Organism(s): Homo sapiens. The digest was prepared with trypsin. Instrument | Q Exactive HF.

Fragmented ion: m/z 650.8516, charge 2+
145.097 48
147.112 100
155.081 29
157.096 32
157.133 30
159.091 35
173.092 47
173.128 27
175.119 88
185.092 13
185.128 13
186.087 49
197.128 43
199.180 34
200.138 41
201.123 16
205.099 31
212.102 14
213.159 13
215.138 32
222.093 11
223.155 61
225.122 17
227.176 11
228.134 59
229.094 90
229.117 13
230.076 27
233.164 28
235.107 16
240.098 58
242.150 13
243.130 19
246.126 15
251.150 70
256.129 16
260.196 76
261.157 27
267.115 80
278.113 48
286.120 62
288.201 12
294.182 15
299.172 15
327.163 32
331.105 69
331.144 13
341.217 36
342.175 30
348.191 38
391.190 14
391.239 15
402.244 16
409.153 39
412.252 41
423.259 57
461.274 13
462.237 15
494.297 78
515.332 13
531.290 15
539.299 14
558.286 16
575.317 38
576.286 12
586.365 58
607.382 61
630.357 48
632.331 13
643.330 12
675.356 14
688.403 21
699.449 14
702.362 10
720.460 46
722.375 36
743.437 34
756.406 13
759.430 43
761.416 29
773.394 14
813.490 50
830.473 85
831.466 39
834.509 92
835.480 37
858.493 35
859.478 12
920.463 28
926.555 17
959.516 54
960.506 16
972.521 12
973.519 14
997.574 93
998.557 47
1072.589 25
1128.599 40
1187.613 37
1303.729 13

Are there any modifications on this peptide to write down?
The answer is no.

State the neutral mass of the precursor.
Applying (m/z − 1.00728) × 2 yields 1299.689 Da.

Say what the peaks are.
147.112  y1 +K
260.196  y2 +I
423.259  y3 +Y
494.297  y4 +A
607.382  y5 +L
720.460  y6 +L
834.509  y7 +N
997.574  y8 +Y
1128.599  y9 +M
173.092  b2 +AT
155.081  b2-H2O
286.120  b3-H2O
145.097  a2
341.217  internal NLL
348.191  internal LAY
409.153  internal MYN
412.252  internal NLLA
461.274  internal LLAY

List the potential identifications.
1) ATMYNLLAYIK (very strong)

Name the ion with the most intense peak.
For m/z 147.112, the assignment is y1: the last residue (K), charge 1+.

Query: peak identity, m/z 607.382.
You are looking at y5 at m/z 607.382, which corresponds to the last 5 residues (LAYIK), charge 1+.